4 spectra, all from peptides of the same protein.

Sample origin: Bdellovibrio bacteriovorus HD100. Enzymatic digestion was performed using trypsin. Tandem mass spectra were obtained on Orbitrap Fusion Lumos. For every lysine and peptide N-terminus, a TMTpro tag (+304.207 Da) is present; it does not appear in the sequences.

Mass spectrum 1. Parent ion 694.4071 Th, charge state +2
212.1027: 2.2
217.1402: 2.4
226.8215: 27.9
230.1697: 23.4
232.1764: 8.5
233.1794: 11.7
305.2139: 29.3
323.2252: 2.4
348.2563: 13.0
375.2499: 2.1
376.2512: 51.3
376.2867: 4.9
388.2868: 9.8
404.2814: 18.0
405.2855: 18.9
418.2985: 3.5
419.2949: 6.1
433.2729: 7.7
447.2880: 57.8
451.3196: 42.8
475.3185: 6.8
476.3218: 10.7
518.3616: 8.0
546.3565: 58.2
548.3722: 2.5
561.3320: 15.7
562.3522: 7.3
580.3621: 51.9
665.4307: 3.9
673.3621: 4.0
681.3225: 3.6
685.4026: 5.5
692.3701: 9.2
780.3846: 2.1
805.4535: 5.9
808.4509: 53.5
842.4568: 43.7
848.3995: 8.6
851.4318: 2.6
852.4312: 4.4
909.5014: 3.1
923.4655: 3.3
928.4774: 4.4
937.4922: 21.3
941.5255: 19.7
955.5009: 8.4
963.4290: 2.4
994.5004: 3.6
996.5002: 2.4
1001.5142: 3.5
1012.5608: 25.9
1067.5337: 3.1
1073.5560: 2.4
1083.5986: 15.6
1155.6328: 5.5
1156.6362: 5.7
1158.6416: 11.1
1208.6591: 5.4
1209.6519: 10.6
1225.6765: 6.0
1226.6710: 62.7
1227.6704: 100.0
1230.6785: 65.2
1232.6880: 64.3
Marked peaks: [(451.3196, "y1"), (580.3621, "y2"), (842.4568, "y4"), (941.5255, "y5"), (1012.5608, "y6"), (376.2512, "b1"), (447.2880, "b2"), (546.3565, "b3"), (808.4509, "b5"), (937.4922, "b6"), (562.3522, "y2-H2O"), (348.2563, "a1"), (419.2949, "a2"), (518.3616, "a3"), (909.5014, "a6"), (685.4026, "prec-H2O++"), (305.2139, "whole tag")]
First choice: AAVFDEK, fairly confident, 90%

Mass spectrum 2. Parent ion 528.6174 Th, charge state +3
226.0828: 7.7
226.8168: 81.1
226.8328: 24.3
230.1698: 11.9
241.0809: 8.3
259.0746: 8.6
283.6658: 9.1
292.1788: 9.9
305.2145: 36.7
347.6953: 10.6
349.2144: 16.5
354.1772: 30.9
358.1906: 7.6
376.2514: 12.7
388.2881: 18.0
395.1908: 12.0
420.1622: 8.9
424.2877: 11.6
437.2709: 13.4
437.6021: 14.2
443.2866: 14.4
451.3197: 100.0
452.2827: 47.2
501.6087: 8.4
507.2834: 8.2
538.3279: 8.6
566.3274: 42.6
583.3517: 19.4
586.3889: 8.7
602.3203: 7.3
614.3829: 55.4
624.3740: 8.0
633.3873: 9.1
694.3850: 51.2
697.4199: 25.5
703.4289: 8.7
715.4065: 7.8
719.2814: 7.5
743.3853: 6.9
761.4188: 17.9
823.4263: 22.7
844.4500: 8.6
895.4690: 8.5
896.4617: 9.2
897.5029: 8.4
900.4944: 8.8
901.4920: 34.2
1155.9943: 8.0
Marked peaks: [(451.3197, "y1"), (614.3829, "y2"), (761.4188, "y3"), (452.2827, "b1"), (566.3274, "b2"), (694.3850, "b3"), (823.4263, "b4"), (697.4199, "y3-CH4SO"), (424.2877, "a1"), (538.3279, "a2"), (507.2834, "prec-CH4SO+++"), (305.2145, "whole tag")]
First choice: FNQEM(+15.99)YK, confident, 99%

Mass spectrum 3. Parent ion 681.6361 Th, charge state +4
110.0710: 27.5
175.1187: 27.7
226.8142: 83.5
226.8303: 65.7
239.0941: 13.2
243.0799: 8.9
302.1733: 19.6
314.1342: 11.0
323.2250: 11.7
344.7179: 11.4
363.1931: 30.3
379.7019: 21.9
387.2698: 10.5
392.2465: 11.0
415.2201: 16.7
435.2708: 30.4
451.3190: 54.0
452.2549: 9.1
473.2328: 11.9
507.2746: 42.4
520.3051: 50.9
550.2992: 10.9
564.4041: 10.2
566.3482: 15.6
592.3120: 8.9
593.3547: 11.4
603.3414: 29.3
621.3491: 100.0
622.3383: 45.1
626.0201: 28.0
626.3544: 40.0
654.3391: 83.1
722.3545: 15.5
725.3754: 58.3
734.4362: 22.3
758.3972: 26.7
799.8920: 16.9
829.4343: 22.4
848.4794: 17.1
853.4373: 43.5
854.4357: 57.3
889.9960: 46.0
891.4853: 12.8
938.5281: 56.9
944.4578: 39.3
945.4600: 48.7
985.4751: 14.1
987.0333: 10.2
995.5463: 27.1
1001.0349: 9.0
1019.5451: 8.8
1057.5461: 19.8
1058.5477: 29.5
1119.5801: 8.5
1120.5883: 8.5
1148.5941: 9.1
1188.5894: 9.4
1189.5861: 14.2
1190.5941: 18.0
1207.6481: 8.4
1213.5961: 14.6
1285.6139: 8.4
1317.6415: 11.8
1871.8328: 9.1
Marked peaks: [(175.1187, "y1"), (387.2698, "y3"), (891.4853, "y7"), (1019.5451, "y8"), (1148.5941, "y9"), (889.9960, "y12++"), (938.5281, "y13++"), (626.0201, "y13+++"), (995.5463, "y14++"), (392.2465, "b1"), (520.3051, "b2"), (621.3491, "b3"), (734.4362, "b4"), (848.4794, "b5"), (987.0333, "y14-NH3++"), (603.3414, "b3-H2O"), (593.3547, "a3"), (626.3544, "y13+++ isotope")]
First choice: SQTINPPTKEQFLEDLVR, confident, 99%

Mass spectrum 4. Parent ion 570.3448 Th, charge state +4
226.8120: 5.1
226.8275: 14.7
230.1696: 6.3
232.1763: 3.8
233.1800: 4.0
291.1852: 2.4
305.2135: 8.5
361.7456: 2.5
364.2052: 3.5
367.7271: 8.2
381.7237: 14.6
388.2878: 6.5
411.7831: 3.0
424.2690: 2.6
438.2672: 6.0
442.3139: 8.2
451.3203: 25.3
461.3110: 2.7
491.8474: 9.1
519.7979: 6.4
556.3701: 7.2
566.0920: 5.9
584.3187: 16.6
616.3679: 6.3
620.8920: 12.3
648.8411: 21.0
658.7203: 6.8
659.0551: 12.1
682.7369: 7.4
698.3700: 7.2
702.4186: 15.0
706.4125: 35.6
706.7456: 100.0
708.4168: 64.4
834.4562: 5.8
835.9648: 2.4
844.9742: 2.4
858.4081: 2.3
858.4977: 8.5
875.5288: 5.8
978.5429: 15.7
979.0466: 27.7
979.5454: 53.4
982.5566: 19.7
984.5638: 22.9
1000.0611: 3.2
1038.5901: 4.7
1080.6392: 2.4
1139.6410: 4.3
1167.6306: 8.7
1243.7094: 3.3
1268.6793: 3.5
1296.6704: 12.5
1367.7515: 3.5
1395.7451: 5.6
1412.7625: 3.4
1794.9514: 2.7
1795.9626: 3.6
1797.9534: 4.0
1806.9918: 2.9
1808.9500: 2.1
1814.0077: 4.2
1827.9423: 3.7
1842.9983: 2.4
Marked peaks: [(451.3203, "y1"), (442.3139, "y2++"), (491.8474, "y3++"), (556.3701, "y4++"), (620.8920, "y5++"), (702.4186, "y6++"), (461.3110, "b1"), (381.7237, "b4++"), (875.5288, "b5"), (438.2672, "b5++"), (1038.5901, "b6"), (519.7979, "b6++"), (1167.6306, "b7"), (584.3187, "b7++"), (1296.6704, "b8"), (648.8411, "b8++"), (1395.7451, "b9"), (698.3700, "b9++"), (616.3679, "b3-NH3"), (858.4977, "b5-NH3"), (1139.6410, "a7"), (1268.6793, "a8"), (1367.7515, "a9"), (566.0920, "prec-NH3++++"), (305.2135, "whole tag")]
First choice: RATEIYEEVKK, confident, 99%

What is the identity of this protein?
peptidylprolyl isomerase (ppiD, Q6MRQ5).

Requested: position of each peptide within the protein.
SQTINPPTKEQFLEDLVR (46-63), FNQEMYK (86-92), RATEIYEEVKK (147-157), AAVFDEK (237-243).

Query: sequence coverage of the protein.
They cover 16% of the protein, 43 of its 269 residues.